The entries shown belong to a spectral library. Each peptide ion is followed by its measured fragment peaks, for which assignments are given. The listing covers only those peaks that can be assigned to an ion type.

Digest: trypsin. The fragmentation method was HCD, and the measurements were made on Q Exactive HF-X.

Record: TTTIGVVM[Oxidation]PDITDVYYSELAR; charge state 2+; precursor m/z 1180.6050
175.12 / 648 [y1]
185.09 / 528 [b2-H2O]
246.16 / 323 [y2]
247.11 / 405 [int. VM[Oxidation]]
256.17 / 695 [int. GVV]
286.14 / 1976 [b3-H2O]
304.15 / 515 [b3]
359.24 / 332 [y3]
371.23 / 674 [int. TIGV]
399.23 / 797 [b4-H2O]
403.21 / 1082 [int. GVVM[Oxidation]]
456.25 / 948 [b5-H2O]
474.26 / 613 [b5]
545.34 / 604 [a6]
555.32 / 1617 [b6-H2O]
573.33 / 1001 [b6]
575.32 / 823 [y5]
654.39 / 962 [b7-H2O]
672.40 / 650 [b7]
738.39 / 927 [y6]
771.38 / 551 [y13 2+]
801.43 / 924 [b8-H2O]
819.44 / 502 [b8]
844.90 / 696 [y14 2+]
901.45 / 1140 [y7]
1000.53 / 1065 [y8]
1115.55 / 638 [y9]
1148.61 / 1980 [parent-CH4SO 2+]
1216.60 / 1526 [y10]
1329.68 / 771 [y11]
1444.70 / 510 [y12]
1541.77 / 10000 [y13]
1624.80 / 991 [y14-CH4SO]
1688.80 / 2756 [y14]
1723.88 / 845 [y15-CH4SO]
1787.87 / 1479 [y15]
1943.95 / 445 [y17]
Estimated confidence: very high, 99%

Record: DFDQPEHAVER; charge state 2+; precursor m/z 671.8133
101.07 / 1248 [Q immonium]
110.07 / 603 [H immonium]
120.08 / 554 [F immonium]
175.12 / 1794 [y1]
235.11 / 5354 [a2]
244.10 / 1193 [int. DQ]
263.11 / 4054 [b2]
304.16 / 492 [y2]
306.17 / 416 [y5 2+]
360.12 / 446 [b3-H2O]
378.13 / 2154 [b3]
403.24 / 770 [y3]
419.22 / 2172 [y7 2+]
474.74 / 4299 [y8-NH3 2+]
483.25 / 378 [y8 2+]
506.19 / 671 [b4]
540.76 / 956 [y9 2+]
611.34 / 1583 [y5]
614.30 / 611 [y10 2+]
662.81 / 456 [parent-H2O 2+]
740.38 / 683 [y6]
820.40 / 344 [y7-NH3]
837.43 / 10000 [y7]
948.47 / 482 [y8-NH3]
965.49 / 609 [y8]
1080.52 / 821 [y9]
Estimated confidence: very high, 99%

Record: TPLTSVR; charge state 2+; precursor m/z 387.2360
158.09 / 517 [y1-NH3]
171.11 / 7363 [a2]
175.12 / 5860 [y1]
181.10 / 415 [b2-H2O]
199.11 / 1955 [b2]
257.16 / 769 [y2-NH3]
274.19 / 378 [y2]
294.18 / 365 [b3-H2O]
312.20 / 681 [b3]
327.70 / 2141 [y6-H2O 2+]
336.71 / 7667 [y6 2+]
361.22 / 1932 [y3]
378.23 / 763 [parent-H2O 2+]
462.27 / 10000 [y4]
557.35 / 646 [y5-H2O]
575.36 / 8746 [y5]
Estimated confidence: very high, 99%